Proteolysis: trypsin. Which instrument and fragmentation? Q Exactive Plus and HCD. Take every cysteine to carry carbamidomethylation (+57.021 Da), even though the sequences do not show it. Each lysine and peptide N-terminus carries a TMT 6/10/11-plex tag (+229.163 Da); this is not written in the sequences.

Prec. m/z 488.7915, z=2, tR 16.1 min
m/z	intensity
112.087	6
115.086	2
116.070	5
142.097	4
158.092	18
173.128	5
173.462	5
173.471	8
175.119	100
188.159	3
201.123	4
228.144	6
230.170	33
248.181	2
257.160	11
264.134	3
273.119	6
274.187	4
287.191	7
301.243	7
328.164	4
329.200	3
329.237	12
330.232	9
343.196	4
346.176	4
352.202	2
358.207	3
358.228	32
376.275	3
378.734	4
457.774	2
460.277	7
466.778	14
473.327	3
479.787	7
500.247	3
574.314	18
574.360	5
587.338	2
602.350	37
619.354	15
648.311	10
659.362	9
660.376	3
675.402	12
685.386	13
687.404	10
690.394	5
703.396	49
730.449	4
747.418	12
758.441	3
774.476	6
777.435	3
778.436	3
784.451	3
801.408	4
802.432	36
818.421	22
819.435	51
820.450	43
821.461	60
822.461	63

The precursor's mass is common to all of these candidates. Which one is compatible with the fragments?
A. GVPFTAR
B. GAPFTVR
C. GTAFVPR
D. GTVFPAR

B, namely GAPFTVR.

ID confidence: 0.99
Marked peaks:
112.087	Imm-R-NH3
158.092	y1-NH3
175.119	y1
230.170	tag ion
257.160	y2-NH3
274.187	y2
287.191	b1
328.164	int. PFT-H2O
330.232	a2
346.176	int. PFT
358.207	y3-NH3
358.228	b2
479.787	prec-H2O++
602.350	b4
619.354	y5
675.402	a5
685.386	b5-H2O
690.394	y6
703.396	b5
784.451	b6-H2O